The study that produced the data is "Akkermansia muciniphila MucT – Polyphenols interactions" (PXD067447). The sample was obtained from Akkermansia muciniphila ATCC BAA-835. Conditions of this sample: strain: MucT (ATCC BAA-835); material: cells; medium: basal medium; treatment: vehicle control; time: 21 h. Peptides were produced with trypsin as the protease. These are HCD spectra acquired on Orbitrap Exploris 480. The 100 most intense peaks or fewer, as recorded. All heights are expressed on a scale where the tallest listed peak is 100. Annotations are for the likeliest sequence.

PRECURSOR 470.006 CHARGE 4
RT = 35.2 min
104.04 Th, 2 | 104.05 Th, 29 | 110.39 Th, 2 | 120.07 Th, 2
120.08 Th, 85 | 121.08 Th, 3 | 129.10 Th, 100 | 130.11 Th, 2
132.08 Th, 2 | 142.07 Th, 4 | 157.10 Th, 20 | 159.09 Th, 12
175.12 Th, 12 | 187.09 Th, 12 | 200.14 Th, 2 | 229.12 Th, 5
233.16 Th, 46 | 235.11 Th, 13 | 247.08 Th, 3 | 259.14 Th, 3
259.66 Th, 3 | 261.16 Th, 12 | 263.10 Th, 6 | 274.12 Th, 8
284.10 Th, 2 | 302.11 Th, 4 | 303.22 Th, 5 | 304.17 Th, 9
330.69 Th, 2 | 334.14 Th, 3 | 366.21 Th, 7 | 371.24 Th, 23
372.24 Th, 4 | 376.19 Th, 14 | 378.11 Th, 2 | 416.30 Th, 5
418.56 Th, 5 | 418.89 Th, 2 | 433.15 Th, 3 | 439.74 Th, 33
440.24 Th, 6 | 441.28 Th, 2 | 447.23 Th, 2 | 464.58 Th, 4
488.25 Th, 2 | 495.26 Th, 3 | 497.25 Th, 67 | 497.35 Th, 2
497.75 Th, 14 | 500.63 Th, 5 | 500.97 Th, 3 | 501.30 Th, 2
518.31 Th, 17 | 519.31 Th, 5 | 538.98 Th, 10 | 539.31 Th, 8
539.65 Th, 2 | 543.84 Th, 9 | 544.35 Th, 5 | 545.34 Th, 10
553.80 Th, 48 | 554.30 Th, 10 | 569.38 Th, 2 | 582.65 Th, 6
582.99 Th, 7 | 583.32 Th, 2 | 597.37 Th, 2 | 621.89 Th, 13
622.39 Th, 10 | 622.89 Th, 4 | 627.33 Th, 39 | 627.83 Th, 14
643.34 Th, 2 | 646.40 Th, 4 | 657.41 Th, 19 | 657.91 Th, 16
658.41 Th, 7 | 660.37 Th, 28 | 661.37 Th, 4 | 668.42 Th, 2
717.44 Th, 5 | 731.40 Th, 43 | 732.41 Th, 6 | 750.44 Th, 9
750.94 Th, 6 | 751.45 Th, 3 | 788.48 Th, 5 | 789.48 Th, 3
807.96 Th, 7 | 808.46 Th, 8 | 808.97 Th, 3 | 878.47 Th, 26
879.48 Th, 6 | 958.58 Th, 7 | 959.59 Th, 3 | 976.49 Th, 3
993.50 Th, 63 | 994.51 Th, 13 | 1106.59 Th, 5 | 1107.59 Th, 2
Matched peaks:
m/z 104.05: Imm-M
m/z 120.08: Imm-F
m/z 121.08: Imm-F+i
m/z 159.09: Imm-W
m/z 175.12: y1
m/z 259.66: y4²⁺
m/z 371.24: y3
m/z 372.24: y3+i
m/z 378.11: b3
m/z 433.15: MDW internal
m/z 500.63: y14³⁺
m/z 500.97: y14³⁺+i
m/z 501.30: y14³⁺+2i
m/z 518.31: y4
m/z 519.31: y4+i
m/z 538.98: y15³⁺
m/z 539.31: y15³⁺+i
m/z 539.65: y15³⁺+2i
m/z 543.84: y10²⁺
m/z 544.35: y10²⁺+i
m/z 582.65: y16³⁺
m/z 582.99: y16³⁺+i
m/z 583.32: y16³⁺+2i
m/z 621.89: y12²⁺
m/z 622.39: y12²⁺+i
m/z 622.89: y12²⁺+2i
m/z 646.40: y5
m/z 657.41: y13²⁺
m/z 657.91: y13²⁺+i
m/z 658.41: y13²⁺+2i
m/z 717.44: y6
m/z 750.44: y14²⁺
m/z 750.94: y14²⁺+i
m/z 751.45: y14²⁺+2i
m/z 788.48: y7
m/z 807.96: y15²⁺
m/z 808.46: y15²⁺+i
m/z 808.97: y15²⁺+2i
m/z 958.58: y9
m/z 959.59: y9+i
Best match: MMDWAGVKGLAAKFPVR
Estimated probability: 0.99
Molecular formula: C86H137N23O20S2 | Explained intensity: 33% | Backbone bonds with an ion: 13 of 16 | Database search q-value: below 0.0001 | From protein: Tetratricopeptide repeat protein (Amuc_0543, B2UP11) | Organism: Akkermansia muciniphila
Another precursor seems to contribute: GVFLDFADEIKR [z=3] - b2 157.10, y2 303.22, b3 304.17, y3 416.30, y4 545.34, y5 660.37, y6 731.40, y7 878.47, y8 993.50, y9 1106.59